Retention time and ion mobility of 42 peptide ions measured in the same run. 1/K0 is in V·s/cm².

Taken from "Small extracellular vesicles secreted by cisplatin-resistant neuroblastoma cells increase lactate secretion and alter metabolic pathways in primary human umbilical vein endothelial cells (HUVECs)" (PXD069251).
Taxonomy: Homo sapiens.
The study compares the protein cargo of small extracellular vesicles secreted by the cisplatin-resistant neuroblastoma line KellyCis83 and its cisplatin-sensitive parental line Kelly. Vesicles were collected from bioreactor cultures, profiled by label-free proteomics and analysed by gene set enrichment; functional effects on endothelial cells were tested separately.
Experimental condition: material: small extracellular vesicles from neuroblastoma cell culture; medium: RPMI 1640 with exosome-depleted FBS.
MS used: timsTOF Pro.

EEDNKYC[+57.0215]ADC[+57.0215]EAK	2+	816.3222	9.4	1.004
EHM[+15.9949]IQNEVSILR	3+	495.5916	23.5	0.788
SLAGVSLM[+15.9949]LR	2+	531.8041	32.7	0.855
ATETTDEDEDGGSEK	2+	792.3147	9.1	0.993
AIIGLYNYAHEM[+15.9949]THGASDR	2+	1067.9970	24.4	1.262
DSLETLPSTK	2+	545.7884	21.3	0.871
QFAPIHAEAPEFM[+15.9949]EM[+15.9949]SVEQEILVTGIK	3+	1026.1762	45.7	1.082
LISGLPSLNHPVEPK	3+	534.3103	30.3	0.859
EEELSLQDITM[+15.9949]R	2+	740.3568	34.1	0.990
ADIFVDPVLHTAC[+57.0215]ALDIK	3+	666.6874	47.0	0.921
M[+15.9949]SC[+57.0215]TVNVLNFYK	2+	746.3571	36.9	0.998
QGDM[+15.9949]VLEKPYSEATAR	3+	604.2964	18.9	0.829
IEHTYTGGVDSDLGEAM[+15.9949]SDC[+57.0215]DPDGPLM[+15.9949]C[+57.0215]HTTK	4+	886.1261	26.0	0.939
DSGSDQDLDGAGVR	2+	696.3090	16.2	0.928
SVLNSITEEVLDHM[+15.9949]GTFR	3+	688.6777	46.1	0.914
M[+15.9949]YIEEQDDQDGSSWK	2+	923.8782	21.5	1.080
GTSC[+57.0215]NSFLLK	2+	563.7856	24.3	0.878
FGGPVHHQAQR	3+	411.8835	8.8	0.758
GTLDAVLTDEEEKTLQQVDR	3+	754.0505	41.9	0.980
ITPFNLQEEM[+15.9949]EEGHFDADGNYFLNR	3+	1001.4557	42.1	1.016
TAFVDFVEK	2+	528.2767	33.1	0.881
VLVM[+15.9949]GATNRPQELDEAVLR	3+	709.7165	29.7	0.882
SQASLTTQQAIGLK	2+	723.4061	24.6	0.984
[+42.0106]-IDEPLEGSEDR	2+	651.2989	26.0	0.909
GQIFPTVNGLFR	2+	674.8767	45.5	0.950
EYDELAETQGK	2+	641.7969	17.2	0.921
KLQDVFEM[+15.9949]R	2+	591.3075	20.8	0.895
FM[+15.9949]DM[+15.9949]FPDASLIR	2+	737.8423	38.3	0.986
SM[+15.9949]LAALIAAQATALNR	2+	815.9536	44.1	1.052
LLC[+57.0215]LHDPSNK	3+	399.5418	17.0	0.726
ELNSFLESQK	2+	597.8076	26.4	0.909
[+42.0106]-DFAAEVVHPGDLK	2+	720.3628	34.1	1.004
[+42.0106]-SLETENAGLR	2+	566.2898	20.3	0.860
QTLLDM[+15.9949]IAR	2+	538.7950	32.2	0.859
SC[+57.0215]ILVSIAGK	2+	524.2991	30.1	0.854
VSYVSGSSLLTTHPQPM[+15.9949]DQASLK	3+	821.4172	29.8	0.967
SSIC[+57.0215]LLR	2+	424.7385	23.9	0.776
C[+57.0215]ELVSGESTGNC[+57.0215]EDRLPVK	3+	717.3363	22.8	0.887
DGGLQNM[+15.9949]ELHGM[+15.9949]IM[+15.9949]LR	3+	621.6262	26.1	0.854
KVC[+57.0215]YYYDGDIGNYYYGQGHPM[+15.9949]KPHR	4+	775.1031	22.6	0.926
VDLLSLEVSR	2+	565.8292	39.0	0.891
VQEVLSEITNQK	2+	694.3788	28.1	0.970